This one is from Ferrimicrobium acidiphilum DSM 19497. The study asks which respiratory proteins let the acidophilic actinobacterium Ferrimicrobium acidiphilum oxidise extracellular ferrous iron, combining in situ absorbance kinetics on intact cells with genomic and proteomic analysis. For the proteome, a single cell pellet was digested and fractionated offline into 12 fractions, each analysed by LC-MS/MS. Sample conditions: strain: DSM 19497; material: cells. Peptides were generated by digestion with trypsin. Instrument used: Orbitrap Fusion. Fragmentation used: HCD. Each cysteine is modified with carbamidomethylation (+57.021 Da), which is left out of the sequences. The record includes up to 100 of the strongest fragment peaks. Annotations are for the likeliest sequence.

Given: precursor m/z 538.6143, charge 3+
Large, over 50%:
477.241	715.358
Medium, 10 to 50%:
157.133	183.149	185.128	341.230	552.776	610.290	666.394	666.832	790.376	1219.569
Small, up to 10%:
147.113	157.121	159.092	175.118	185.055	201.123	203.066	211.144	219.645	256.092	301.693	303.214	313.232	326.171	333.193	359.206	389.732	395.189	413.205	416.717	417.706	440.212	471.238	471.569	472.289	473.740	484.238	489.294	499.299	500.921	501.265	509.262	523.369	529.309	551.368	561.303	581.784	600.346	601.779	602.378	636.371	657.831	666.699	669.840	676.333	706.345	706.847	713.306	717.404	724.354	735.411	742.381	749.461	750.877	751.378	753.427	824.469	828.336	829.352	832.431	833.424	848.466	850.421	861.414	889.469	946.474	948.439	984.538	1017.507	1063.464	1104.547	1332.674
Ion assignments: -
Call: not identified
Neutral mass: 1612.821 Da